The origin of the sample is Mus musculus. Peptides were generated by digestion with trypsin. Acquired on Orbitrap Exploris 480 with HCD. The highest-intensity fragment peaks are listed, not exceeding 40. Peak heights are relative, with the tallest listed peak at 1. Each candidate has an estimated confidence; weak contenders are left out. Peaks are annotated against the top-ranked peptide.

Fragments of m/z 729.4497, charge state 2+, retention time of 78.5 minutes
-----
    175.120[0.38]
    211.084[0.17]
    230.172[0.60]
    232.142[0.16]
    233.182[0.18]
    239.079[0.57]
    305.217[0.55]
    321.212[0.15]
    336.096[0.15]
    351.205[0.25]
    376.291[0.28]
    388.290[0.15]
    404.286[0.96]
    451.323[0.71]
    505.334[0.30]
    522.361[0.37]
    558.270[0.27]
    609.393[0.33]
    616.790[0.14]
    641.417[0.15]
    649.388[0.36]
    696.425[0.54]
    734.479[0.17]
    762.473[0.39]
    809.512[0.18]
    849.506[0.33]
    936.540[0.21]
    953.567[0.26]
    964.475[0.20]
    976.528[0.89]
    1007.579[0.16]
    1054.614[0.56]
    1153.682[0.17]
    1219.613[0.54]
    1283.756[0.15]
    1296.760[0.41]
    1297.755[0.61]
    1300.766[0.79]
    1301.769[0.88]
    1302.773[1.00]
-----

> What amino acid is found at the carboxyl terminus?
K (lysine).

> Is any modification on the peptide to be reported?
Yes, list a TMTpro tag on the N-terminus and a TMTpro tag on K9.

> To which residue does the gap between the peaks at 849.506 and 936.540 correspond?
The residue mass of serine (S) is 87.032, which matches the gap of 87.034.

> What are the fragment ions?
451.323 (y1 +K(tmtpro)), 522.361 (y2 +A), 609.393 (y3 +S), 696.425 (y4 +S), 809.512 (y5 +L), 953.567 (y7 +GS), 1054.614 (y8 +T), 404.286 (b1 +(tmtpro)-V), 505.334 (b2 +T), 649.388 (b4 +GS), 762.473 (b5 +L), 849.506 (b6 +S), 936.540 (b7 +S), 1007.579 (b8 +A), 376.291 (a1), 734.479 (a5), 305.217 (cleaved tag)

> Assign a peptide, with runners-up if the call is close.
(tmtpro)-VTGSLSSAK(tmtpro)
Probability correct: 99%